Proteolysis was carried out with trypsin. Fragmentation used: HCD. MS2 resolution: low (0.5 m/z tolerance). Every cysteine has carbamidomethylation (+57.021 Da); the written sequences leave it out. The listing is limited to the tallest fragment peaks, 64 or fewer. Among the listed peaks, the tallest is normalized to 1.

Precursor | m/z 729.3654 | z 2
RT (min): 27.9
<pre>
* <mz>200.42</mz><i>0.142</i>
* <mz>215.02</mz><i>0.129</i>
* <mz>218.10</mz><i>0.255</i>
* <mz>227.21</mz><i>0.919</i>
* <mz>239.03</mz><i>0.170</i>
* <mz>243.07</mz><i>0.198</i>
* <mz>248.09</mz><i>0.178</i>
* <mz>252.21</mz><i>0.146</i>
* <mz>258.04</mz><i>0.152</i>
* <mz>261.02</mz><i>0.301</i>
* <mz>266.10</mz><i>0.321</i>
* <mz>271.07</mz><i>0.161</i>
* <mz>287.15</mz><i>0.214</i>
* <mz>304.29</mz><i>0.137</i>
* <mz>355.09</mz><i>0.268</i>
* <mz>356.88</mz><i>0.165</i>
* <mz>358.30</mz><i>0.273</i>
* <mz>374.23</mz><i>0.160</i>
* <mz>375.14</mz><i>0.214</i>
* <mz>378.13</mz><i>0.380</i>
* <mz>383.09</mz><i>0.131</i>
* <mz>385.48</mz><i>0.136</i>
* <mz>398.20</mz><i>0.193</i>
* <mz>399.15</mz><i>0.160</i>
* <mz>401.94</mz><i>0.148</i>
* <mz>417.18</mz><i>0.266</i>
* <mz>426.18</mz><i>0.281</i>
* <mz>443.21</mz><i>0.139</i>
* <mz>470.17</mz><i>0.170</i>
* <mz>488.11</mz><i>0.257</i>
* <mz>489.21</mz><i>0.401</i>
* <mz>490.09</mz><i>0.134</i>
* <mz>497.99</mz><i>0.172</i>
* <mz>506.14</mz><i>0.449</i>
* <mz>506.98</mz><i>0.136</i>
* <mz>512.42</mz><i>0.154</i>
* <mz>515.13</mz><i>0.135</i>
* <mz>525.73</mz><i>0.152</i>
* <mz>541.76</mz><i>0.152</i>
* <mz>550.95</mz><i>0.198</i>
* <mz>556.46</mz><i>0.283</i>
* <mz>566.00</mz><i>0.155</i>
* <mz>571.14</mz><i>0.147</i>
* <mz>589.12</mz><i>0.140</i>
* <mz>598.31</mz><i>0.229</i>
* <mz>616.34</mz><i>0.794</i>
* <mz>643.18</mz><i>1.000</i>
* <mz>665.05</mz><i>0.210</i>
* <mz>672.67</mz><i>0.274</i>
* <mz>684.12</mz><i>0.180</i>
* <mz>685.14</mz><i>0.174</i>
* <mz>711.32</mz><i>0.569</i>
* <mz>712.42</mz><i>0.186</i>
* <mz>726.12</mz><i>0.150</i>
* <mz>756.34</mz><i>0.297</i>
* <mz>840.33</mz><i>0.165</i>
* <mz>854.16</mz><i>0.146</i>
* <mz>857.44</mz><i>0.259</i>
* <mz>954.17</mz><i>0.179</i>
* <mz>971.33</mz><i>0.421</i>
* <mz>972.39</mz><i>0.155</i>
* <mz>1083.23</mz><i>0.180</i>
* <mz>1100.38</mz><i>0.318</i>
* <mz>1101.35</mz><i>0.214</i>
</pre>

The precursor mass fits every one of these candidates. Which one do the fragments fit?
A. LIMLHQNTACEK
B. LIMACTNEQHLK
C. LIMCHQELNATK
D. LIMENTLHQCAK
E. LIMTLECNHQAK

D.

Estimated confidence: secure
Peaks accounted for: y2+ at 218.10 | b2+ at 227.21 | b3+ at 358.30 | y3+ at 378.13 | y4-H2O+ at 488.11 | y4-NH3+ at 489.21 | y4-NH3+ 13C at 490.09 | y4+ at 506.14 | y4+ 13C at 506.98 | y9++ at 550.95 | y10++ at 616.34 | y5+ at 643.18 | y6+ at 756.34 | y7-NH3+ at 840.33 | y7+ at 857.44 | y8+ at 971.33 | y8+ 13C at 972.39 | y9+ at 1100.38 | y9+ 13C at 1101.35